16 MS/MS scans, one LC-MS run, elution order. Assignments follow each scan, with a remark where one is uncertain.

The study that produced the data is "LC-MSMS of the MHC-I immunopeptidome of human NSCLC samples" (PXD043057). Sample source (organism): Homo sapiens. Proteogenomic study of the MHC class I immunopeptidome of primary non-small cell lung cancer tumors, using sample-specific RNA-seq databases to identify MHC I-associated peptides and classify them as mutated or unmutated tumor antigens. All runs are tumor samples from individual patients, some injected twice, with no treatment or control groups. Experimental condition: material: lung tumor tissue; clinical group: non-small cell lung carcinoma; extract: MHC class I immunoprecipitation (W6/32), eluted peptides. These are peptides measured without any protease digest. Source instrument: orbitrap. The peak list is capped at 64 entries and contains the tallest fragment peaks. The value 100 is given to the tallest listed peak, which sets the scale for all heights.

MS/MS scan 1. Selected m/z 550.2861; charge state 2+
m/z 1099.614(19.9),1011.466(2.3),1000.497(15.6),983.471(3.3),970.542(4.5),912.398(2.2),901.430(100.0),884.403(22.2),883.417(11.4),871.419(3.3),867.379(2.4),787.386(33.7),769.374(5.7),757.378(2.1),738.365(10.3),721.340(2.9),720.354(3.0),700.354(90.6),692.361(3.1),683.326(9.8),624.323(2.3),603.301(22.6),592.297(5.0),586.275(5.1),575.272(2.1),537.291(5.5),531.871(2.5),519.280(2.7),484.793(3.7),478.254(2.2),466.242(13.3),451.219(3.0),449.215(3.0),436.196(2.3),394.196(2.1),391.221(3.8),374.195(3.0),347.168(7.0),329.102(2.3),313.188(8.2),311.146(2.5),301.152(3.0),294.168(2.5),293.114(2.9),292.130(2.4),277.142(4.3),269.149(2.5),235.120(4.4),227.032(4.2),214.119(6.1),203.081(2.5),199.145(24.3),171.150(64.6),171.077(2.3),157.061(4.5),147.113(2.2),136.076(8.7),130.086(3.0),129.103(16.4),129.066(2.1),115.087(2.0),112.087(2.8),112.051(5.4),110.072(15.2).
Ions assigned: y3 = 466.242, y4 = 603.301, y5 = 700.354, y6 = 787.386, y6^2 = 394.196, y7 = 901.430, y7^2 = 451.219, y8 = 1000.497, b2 = 199.145, b3 = 313.188, y2-18 = 292.130, y2-17 = 293.114, y3-17 = 449.215, y4-17 = 586.275, y5-17 = 683.326, y6-18 = 769.374, y7-18 = 883.417, y7-17 = 884.403, y8-17 = 983.471, a2 = 171.150, internal VN = 214.119, internal PH = 235.120, internal HR = 294.168, internal VNS = 301.152, internal PHR = 391.221, internal NSPH = 436.196, internal SPHR = 478.254, internal PHRQ = 519.280, immonium H = 110.072, immonium R-17 = 112.087, immonium Y = 136.076
Candidates, best first: {"VVNSPHRQY": "99%"}
Share of listed intensity explained: 78%

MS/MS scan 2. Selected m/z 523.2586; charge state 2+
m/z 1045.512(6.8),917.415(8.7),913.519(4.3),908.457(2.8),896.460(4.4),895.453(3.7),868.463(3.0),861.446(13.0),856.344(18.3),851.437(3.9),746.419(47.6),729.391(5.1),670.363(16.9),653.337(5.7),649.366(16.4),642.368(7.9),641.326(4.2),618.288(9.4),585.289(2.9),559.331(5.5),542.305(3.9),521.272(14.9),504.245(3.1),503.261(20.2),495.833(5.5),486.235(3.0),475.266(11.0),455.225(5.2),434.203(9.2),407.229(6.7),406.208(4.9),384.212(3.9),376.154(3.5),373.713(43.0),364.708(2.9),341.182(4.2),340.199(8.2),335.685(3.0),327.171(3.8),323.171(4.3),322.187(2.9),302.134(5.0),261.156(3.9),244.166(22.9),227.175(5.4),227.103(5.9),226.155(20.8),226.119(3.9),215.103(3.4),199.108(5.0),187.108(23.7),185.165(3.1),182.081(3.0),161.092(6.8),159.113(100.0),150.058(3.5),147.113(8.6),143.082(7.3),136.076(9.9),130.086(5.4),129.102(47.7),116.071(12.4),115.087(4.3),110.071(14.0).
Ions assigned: y1 = 150.058, y3 = 376.154, y7 = 917.415, b4 = 542.305, b5 = 670.363, b5^2 = 335.685, b6^2 = 384.212, b7 = 896.460, b5-17 = 653.337, b5-17^2 = 327.171, a5 = 642.368, a7 = 868.463, parent = 1045.512
Candidates, best first: {"KQREQPEM": "90%"}
Share of listed intensity explained: 11%

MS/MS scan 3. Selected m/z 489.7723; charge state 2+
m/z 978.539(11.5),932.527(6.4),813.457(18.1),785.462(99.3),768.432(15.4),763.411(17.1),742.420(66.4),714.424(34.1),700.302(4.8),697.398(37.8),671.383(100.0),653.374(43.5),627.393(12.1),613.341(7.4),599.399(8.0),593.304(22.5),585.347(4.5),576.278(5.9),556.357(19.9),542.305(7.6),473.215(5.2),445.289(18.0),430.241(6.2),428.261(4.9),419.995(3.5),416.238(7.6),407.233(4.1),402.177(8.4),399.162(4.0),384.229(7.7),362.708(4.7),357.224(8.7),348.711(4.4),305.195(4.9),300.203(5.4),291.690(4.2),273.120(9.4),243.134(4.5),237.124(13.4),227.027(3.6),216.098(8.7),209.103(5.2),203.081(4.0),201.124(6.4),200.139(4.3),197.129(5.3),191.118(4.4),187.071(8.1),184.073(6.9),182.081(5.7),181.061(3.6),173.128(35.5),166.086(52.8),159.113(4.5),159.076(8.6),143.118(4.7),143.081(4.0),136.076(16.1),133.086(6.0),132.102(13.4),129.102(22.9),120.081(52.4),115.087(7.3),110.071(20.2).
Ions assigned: y1 = 166.086, y2 = 237.124, b2 = 201.124, b3 = 357.224, b4 = 428.261, b5 = 556.357, b6 = 671.383, b7 = 742.420, b8 = 813.457, b8^2 = 407.233, b6-18 = 653.374, b7-18^2 = 362.708, a2 = 173.128, a7 = 714.424, a8 = 785.462, parent = 978.539, internal AA-28 = 115.087, internal AA = 143.081, internal DA-28 = 159.076, internal DA = 187.071, internal AK = 200.139, immonium F = 120.081
Candidates, best first: {"SIRAKDAAF": "99%"}
Share of listed intensity explained: 62%

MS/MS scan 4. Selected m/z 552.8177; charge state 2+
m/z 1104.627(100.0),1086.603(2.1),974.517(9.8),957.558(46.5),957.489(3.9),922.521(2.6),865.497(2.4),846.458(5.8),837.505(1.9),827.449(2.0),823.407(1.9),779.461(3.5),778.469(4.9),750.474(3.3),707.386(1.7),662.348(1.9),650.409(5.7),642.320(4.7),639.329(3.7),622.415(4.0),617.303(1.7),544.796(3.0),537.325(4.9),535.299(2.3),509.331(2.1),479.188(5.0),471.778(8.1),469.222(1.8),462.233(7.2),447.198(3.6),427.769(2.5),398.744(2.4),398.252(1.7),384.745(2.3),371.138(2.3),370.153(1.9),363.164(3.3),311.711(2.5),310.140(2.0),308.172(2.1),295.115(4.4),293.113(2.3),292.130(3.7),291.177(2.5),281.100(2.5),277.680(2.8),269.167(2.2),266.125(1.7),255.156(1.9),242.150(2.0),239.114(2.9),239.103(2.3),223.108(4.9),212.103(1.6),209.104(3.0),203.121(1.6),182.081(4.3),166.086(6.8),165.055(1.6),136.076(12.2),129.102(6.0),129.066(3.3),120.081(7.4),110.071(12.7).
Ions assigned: y1 = 166.086, y2 = 223.108, y3 = 310.140, y6 = 707.386, b2 = 242.150, b3 = 398.252, b4^2 = 277.680, y3-18 = 292.130, y7-17 = 846.458, y8-17 = 974.517, b4-17 = 537.325, b4-17^2 = 269.167, b5-17 = 650.409, b6-17 = 778.469, b7-17 = 865.497, b8-17 = 922.521, parent = 1104.627, immonium F = 120.081
Candidates, best first: {"IQRRIQSGF": "99%"}
Share of listed intensity explained: 46%

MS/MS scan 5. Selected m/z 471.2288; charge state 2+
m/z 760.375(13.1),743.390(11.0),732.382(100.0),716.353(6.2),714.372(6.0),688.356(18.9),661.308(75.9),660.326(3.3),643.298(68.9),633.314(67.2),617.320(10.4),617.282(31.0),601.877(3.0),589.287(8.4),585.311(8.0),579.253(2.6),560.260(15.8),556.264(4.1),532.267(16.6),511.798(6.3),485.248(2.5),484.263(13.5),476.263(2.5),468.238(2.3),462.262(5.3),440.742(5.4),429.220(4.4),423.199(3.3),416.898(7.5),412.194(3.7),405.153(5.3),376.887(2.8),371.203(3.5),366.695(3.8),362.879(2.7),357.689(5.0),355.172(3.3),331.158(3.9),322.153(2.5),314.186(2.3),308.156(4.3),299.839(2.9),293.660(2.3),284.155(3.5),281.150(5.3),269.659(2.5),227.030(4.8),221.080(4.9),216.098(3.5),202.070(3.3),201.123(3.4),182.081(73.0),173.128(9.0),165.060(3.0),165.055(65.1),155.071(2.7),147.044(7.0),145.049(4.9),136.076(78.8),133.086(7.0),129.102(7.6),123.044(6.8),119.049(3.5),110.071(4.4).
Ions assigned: y1 = 182.081, y2 = 281.150, b2 = 216.098, b4 = 429.220, b5 = 560.260, b6 = 661.308, b6^2 = 331.158, b7 = 760.375, b3-17 = 355.172, b4-17 = 412.194, b6-18 = 643.298, b6-18^2 = 322.153, a5 = 532.267, a6 = 633.314, a7 = 732.382, internal TV-28 = 173.128, internal TV = 201.123, immonium Y = 136.076
Candidates, best first: {"SQRGMTVY": "99%"}
Share of listed intensity explained: 63%

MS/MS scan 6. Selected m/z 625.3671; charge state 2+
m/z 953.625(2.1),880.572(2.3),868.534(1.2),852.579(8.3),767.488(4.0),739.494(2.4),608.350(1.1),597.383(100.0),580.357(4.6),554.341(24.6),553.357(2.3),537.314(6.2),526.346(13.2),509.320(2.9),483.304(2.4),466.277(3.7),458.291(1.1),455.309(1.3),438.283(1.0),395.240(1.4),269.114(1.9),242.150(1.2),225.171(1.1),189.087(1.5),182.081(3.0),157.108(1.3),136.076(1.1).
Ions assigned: y1 = 182.081, y2 = 269.114, b2 = 242.150, b7 = 767.488, b8 = 880.572, a7 = 739.494, a8 = 852.579, immonium Y = 136.076
Candidates, best first: {"IQVRKAAITSY": "90%"}
Share of listed intensity explained: 12%

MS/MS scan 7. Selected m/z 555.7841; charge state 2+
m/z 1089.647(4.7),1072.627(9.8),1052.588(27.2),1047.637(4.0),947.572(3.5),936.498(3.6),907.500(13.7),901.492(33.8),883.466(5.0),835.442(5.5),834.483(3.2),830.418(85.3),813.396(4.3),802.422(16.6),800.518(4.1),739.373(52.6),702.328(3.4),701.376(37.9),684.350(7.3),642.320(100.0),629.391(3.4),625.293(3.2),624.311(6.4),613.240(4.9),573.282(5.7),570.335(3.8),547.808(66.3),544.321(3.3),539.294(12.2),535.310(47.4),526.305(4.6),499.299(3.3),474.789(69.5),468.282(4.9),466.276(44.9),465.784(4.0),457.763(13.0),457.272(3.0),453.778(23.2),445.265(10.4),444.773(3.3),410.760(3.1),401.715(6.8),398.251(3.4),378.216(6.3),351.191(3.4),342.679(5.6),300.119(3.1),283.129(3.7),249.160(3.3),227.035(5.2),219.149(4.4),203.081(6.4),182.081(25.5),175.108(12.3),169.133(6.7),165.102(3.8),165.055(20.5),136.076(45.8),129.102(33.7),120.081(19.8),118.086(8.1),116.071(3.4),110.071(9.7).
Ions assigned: y1 = 182.081, b6 = 701.376, b6^2 = 351.191, b7 = 830.418, b4-18^2 = 219.149, b6-17 = 684.350, b6-17^2 = 342.679, b7-17 = 813.396, a7 = 802.422, immonium Y = 136.076
Candidates, best first: {"KLRGMDEVY": "90%"}
Share of listed intensity explained: 23%
Apparently also in the isolation window: RLQEDPPVGV/2 at m/z 555.30, with y1 = 118.086, y2 = 175.108, b3 = 398.251, y5 = 468.282, b5 = 642.320, b6 = 739.373

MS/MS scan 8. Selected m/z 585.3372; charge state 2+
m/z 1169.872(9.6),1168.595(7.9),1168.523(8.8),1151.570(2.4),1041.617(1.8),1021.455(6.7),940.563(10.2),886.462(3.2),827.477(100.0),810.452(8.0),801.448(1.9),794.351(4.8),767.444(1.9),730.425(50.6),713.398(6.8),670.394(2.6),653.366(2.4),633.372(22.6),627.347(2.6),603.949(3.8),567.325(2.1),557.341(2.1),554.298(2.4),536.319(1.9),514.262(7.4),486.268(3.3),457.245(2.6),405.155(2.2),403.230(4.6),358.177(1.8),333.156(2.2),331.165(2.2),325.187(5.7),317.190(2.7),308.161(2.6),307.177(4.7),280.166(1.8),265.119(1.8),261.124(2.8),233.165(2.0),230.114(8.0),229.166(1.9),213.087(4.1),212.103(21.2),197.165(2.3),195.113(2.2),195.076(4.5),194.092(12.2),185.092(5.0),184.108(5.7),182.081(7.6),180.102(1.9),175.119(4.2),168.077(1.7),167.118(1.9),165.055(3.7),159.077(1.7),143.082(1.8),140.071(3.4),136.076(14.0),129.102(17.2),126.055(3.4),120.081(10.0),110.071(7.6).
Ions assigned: y1 = 175.119, y4 = 536.319, y5 = 633.372, y5^2 = 317.190, y6 = 730.425, y7 = 827.477, y8 = 940.563, y9 = 1041.617, b2 = 230.114, y6-17 = 713.398, y7-17 = 810.452, b2-18 = 212.103, b2-17 = 213.087, b3-18 = 325.187, internal PP-28 = 167.118, internal PP = 195.113, internal PY = 261.124, internal PPY = 358.177, internal PPYV = 457.245, internal PPPYV = 554.298, internal PPPYVV = 653.366, immonium Y = 136.076
Candidates, best first: {"QTIPPPYVVR": "99%"}
Share of listed intensity explained: 60%

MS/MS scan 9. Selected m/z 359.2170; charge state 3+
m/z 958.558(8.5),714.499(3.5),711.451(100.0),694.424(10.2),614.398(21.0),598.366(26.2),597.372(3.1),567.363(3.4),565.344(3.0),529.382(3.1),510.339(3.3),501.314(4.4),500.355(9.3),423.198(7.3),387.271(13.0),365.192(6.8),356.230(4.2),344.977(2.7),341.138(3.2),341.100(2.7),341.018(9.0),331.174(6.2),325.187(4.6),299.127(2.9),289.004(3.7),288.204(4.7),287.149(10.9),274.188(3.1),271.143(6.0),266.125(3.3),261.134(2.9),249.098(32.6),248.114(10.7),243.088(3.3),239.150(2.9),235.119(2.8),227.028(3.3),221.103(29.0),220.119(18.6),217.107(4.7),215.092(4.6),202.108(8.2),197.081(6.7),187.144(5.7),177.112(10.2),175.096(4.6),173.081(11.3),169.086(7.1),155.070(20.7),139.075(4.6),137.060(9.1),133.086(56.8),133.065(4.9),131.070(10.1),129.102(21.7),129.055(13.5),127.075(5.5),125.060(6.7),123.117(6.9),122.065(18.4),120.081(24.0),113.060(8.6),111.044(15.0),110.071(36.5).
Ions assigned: y2 = 288.204, y3 = 387.271, y4 = 500.355, y5 = 614.398, y6 = 711.451, y6^2 = 356.230, b3 = 365.192, y5-17 = 597.372, y6-17 = 694.424, internal PNI = 325.187, immonium H = 110.071
Candidates, best first: {"VQHPNIVRL": "99%"}
Share of listed intensity explained: 29%

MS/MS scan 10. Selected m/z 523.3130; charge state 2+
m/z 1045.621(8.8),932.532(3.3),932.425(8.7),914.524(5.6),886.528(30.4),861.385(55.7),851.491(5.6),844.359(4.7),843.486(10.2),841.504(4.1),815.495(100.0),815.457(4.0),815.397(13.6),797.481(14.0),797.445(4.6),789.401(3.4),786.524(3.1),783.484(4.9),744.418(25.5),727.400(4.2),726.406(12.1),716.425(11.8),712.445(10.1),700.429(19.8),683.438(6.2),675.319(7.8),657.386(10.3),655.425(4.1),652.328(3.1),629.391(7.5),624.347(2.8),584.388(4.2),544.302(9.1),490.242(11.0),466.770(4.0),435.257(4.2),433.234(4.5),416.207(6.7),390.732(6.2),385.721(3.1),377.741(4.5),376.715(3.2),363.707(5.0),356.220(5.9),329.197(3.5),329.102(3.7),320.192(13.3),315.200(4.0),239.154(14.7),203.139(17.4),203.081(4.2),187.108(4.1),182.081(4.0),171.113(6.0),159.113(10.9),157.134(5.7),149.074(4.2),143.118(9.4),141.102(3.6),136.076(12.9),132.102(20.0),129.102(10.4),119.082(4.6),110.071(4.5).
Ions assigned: y1 = 132.102, y2 = 203.139, y7 = 786.524, b3 = 416.207, b4 = 544.302, b5 = 657.386, b5^2 = 329.197, b6 = 744.418, b7 = 843.486, b8 = 914.524, b5-18^2 = 320.192, b6-18 = 726.406, b6-18^2 = 363.707, a5 = 629.391, a6 = 716.425, a7 = 815.495, a8 = 886.528, parent = 1045.621
Candidates, best first: {"MQRKLSVAL": "70%", "MQRKLSVAI": "25%"}
These differ only by I and L, which have the same mass.

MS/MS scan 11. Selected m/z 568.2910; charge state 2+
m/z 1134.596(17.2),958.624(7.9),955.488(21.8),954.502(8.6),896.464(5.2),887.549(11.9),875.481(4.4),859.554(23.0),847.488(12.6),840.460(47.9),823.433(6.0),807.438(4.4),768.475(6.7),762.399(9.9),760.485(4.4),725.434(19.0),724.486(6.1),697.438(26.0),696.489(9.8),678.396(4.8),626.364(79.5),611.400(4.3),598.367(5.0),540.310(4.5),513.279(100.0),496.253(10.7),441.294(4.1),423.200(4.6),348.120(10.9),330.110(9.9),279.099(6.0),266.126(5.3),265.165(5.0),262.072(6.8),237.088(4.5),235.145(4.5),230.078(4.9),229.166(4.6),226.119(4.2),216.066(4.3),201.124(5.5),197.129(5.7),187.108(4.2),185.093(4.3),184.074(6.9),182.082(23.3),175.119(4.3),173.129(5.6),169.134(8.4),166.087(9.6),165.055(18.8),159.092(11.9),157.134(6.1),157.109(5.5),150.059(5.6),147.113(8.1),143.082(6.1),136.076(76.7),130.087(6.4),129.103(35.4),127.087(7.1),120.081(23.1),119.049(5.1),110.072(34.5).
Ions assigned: y1 = 182.082, b4 = 513.279, b5 = 626.364, b6 = 725.434, b7 = 840.460, b8 = 954.502, y2-17 = 279.099, b4-17 = 496.253, b7-17 = 823.433, a5 = 598.367, a6 = 697.438, internal DN = 230.078, immonium Y = 136.076
Candidates, best first: {"RQIDLVDNY": "99%"}
Share of listed intensity explained: 48%

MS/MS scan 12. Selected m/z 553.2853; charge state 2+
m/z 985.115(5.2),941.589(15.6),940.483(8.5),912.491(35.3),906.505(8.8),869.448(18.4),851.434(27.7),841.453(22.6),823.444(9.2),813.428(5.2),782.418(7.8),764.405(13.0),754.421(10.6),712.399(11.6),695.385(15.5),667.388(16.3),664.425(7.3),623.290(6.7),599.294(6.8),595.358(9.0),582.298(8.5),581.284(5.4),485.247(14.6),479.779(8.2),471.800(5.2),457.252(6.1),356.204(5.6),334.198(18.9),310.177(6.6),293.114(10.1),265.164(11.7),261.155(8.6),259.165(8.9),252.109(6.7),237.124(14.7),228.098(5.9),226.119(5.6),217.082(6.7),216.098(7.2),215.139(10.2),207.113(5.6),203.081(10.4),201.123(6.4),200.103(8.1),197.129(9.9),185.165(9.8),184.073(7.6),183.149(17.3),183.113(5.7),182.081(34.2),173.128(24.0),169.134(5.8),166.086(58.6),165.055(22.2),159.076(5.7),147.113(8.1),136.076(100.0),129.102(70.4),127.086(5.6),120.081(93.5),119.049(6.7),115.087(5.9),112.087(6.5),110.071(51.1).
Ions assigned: y1 = 166.086, y2 = 237.124, b2 = 200.103, b3 = 356.204, b4 = 485.247, b5 = 582.298, b6 = 695.385, b7 = 782.418, b8 = 869.448, b9 = 940.483, b7-18 = 764.405, b8-18 = 851.434, a4 = 457.252, a6 = 667.388, a7 = 754.421, a8 = 841.453, a9 = 912.491, immonium R-17 = 112.087, immonium F = 120.081
Candidates, best first: {"AQREPLSSAF": "99%"}
Share of listed intensity explained: 39%

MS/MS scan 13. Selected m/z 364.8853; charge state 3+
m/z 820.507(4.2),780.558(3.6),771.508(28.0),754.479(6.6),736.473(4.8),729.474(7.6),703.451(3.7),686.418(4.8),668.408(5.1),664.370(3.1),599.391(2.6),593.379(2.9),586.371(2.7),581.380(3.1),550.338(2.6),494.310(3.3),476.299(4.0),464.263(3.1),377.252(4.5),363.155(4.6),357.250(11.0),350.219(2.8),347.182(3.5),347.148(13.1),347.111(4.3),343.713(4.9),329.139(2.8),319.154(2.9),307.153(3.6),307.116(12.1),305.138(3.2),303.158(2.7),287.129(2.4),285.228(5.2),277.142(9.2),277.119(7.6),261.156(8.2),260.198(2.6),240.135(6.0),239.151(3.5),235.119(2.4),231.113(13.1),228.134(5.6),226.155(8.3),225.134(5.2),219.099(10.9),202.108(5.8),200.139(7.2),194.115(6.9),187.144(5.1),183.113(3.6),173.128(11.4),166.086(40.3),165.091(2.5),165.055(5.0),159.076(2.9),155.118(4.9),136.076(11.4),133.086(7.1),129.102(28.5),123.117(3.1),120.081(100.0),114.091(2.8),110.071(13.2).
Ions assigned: y1 = 166.086, b5 = 599.391, b6 = 686.418, b6^2 = 343.713, y2-17 = 277.119, b2-18 = 239.151, b2-17 = 240.135, b2-18^2 = 120.081, b5-18 = 581.380, b6-18 = 668.408
Candidates, best first: {"KQKLTSIQF": "90%"}
Share of listed intensity explained: 34%

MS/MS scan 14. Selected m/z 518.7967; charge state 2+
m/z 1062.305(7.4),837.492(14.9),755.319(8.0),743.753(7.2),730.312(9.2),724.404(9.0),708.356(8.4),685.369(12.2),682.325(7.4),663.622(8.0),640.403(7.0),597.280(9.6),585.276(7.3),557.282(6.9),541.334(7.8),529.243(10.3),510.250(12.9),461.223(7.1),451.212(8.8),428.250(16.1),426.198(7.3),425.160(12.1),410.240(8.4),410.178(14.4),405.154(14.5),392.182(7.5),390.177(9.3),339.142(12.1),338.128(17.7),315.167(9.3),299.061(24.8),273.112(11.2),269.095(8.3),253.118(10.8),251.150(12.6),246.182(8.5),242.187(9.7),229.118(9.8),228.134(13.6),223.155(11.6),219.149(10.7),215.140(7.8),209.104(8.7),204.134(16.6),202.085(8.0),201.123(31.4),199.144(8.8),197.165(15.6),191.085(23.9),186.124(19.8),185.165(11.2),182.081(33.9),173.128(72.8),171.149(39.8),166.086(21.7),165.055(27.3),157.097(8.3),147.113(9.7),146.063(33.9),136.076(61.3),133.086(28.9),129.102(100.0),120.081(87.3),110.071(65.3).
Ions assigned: y1 = 166.086, y2 = 269.095, y6 = 682.325, b2 = 242.187, immonium F = 120.081
Candidates, best first: {"KLIGKEVCF": "90%"}
Share of listed intensity explained: 11%

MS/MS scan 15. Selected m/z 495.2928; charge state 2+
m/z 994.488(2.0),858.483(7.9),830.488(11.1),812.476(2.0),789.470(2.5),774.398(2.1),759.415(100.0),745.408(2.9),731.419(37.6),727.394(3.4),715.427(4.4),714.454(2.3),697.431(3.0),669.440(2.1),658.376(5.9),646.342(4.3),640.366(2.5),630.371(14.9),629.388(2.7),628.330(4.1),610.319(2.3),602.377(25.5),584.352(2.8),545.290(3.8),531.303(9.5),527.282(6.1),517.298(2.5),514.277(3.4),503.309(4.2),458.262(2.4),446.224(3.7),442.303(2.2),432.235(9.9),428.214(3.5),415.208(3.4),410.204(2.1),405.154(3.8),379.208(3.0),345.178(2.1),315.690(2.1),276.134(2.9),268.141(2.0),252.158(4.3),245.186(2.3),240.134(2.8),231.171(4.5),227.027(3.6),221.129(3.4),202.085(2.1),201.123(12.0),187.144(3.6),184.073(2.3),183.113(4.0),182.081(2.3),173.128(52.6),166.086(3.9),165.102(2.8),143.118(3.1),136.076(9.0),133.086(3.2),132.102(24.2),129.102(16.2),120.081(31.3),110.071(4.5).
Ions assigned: y1 = 132.102, y2 = 231.171, y6 = 714.454, b2 = 276.134, b3 = 432.235, b4 = 531.303, b5 = 630.371, b5^2 = 315.690, b6 = 759.415, b7 = 858.483, y6-17 = 697.431, b3-17 = 415.208, b4-17 = 514.277, a4 = 503.309, a5 = 602.377, a6 = 731.419, a7 = 830.488, immonium F = 120.081
Candidates, best first: {"FQRVVEVL": "99%"}
Share of listed intensity explained: 57%
Apparently also in the isolation window: SLSEKTVLL/2 at m/z 495.30, with b2 = 201.123, y2 = 245.186, b5 = 545.290, b6 = 646.342, b7 = 745.408, y7 = 789.470

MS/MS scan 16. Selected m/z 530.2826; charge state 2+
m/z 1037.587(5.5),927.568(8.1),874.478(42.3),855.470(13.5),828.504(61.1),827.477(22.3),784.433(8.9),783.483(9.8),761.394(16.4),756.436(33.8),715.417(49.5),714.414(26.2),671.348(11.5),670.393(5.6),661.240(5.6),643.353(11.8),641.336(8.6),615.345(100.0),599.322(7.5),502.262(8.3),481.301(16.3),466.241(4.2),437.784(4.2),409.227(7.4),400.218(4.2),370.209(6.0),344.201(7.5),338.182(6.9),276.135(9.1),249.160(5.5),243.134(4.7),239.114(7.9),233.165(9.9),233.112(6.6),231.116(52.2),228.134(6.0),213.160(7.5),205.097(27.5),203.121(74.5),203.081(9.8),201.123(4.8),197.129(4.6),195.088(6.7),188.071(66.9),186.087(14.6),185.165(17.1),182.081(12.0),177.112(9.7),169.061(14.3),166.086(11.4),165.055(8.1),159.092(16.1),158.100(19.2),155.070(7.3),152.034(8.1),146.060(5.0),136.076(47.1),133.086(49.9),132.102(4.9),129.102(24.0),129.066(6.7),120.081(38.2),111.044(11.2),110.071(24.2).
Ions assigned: y1 = 205.097, y2 = 276.135, y6 = 761.394, y7 = 874.478, b2 = 186.087, b6 = 671.348, b7 = 784.433, b8 = 855.470, b2-17 = 169.061, a6 = 643.353, a7 = 756.436, a8 = 827.477, immonium W = 159.092
Candidates, best first: {"GQLERSIAW": "90%"}
Share of listed intensity explained: 21%